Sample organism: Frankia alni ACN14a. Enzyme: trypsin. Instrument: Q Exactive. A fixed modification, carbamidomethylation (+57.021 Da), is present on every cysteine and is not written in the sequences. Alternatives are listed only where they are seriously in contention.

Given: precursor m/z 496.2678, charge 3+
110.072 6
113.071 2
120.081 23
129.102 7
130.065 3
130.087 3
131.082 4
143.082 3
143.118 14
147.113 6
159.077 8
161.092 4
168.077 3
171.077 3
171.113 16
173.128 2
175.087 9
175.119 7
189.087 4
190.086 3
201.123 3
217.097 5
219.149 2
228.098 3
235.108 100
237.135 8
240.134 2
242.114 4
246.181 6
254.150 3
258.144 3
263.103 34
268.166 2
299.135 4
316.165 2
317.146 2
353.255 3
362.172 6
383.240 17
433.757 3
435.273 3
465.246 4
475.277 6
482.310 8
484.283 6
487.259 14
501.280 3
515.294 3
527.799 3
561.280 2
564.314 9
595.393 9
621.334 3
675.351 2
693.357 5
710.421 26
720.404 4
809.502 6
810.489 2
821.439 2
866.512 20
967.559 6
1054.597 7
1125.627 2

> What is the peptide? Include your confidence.
DFVASTGVDLVHVK - 99%

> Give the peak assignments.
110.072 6 immonium H
113.071 2 unassigned
120.081 23 immonium F
129.102 7 y1-H2O
130.065 3 unassigned
130.087 3 y1-NH3
131.082 4 int AS-CO
143.082 3 unassigned
143.118 14 int VA-CO
147.113 6 y1
159.077 8 int AS
161.092 4 int ST-CO
168.077 3 unassigned
171.077 3 int ST-H2O
171.113 16 int VA
173.128 2 unassigned
175.087 9 unassigned
175.119 7 unassigned
189.087 4 int ST
190.086 3 unassigned
201.123 3 unassigned
217.097 5 unassigned
219.149 2 unassigned
228.098 3 unassigned
235.108 100 a2
237.135 8 int VH
240.134 2 int VAS-H2O
242.114 4 unassigned
246.181 6 y2
254.150 3 unassigned
258.144 3 int VAS
263.103 34 b2
268.166 2 unassigned
299.135 4 unassigned
316.165 2 unassigned
317.146 2 int ASTG
353.255 3 unassigned
362.172 6 b3
383.240 17 y3
433.757 3 y8++
435.273 3 unassigned
465.246 4 int DLVH
475.277 6 y9-H2O++
482.310 8 y4
484.283 6 y9++
487.259 14 unassigned
501.280 3 unassigned
515.294 3 unassigned
527.799 3 y10++
561.280 2 unassigned
564.314 9 unassigned
595.393 9 y5
621.334 3 unassigned
675.351 2 unassigned
693.357 5 unassigned
710.421 26 y6
720.404 4 unassigned
809.502 6 unassigned
810.489 2 unassigned
821.439 2 unassigned
866.512 20 y8
967.559 6 y9
1054.597 7 y10
1125.627 2 y11